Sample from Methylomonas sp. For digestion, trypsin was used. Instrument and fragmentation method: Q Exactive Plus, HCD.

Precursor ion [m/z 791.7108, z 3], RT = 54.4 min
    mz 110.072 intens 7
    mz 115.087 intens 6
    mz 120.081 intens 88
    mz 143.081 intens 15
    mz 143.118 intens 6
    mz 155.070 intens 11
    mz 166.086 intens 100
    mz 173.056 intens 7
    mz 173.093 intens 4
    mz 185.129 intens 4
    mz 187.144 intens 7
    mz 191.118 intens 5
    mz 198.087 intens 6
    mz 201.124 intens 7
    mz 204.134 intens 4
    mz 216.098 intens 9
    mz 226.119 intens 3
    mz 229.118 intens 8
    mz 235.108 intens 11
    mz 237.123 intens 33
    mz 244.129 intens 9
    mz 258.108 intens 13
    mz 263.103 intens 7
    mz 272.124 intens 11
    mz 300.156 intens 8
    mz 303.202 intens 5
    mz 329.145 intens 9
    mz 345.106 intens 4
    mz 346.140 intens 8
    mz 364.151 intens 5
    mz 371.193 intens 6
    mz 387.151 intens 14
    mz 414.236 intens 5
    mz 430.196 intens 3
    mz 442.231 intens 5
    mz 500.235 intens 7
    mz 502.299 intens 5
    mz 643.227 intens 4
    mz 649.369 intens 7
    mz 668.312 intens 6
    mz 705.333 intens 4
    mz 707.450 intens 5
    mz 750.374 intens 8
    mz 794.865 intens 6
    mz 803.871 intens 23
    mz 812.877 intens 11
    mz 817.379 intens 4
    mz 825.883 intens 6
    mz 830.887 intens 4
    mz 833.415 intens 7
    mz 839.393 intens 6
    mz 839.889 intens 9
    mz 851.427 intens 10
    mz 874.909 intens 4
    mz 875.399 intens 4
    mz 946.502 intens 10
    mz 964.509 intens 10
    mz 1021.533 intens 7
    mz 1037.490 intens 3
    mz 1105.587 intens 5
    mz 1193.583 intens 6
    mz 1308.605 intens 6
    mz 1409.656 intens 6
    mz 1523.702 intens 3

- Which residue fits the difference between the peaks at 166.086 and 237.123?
  Gap 71.037: alanine (A), residue mass 71.037.

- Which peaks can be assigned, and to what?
  166.086 y1+, 237.123 y2+, 173.056 b2+, 272.124 b3+, 387.151 b4+, 500.235 b5+, 750.374 b7+, 851.427 b8+, 964.509 b9+, 1021.533 b10+, 1193.583 b12+, 1308.605 b13+, 1409.656 b14+, 705.333 b14++, 1523.702 b15+, 812.877 b16++, 833.415 b8-H2O+, 946.502 b9-H2O+, 803.871 b16-H2O++, 839.393 b17-H2O++, 839.889 b17-NH3++, 874.909 b18-H2O++, 875.399 b18-NH3++, 244.129 a3+, 115.087 AA-CO internal, 143.081 AA internal, 173.093 TA internal, 185.129 LA internal, 198.087 TN-H2O internal, 201.124 DI-CO internal, 216.098 TN internal, 229.118 DI internal, 258.108 AAD internal, 300.156 ADL internal, 329.145 AAAD internal, 345.106 GGDD internal, 371.193 AADL internal, 110.072 Imm-H, 120.081 Imm-F

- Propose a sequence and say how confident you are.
  DGVDILHTIGGDDTNTAAADLAAF
Estimated confidence: 0.99

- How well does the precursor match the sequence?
  We calculate m/z 791.7117, so the error is -1.1 ppm.